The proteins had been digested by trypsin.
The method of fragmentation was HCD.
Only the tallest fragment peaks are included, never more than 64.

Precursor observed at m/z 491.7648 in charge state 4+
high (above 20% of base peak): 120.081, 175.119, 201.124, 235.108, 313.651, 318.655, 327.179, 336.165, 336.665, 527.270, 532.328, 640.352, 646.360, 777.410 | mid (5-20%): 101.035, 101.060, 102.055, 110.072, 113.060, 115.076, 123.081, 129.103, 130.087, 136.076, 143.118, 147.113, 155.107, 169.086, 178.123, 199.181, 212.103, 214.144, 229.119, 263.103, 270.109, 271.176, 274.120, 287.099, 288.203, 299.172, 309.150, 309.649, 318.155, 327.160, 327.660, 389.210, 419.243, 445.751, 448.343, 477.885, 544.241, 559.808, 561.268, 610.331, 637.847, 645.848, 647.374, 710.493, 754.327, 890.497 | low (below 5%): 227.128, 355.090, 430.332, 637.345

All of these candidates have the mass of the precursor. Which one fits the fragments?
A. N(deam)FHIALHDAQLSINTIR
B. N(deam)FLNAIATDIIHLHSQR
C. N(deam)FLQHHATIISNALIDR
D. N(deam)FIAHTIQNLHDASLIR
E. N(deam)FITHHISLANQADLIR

B; N(deam)FLNAIATDIIHLHSQR. Matching the b and y ions to the spectrum gives 3 for A, 12 for B, 2 for C, 4 for D and 3 for E.

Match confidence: probable
Fragment ions: immonium F = 120.081, a2 = 235.108, y1 = 175.119, y6 = 777.410, y4 = 527.270, y5 = 640.352, b5 = 561.268, y6++ = 389.210, y7 = 890.497, y11++ = 645.848, immonium H = 110.072, y9++ = 559.808, y10++ = 610.331, y7++ = 445.751, b2 = 263.103, int LNA = 299.172, b5-NH3 = 544.241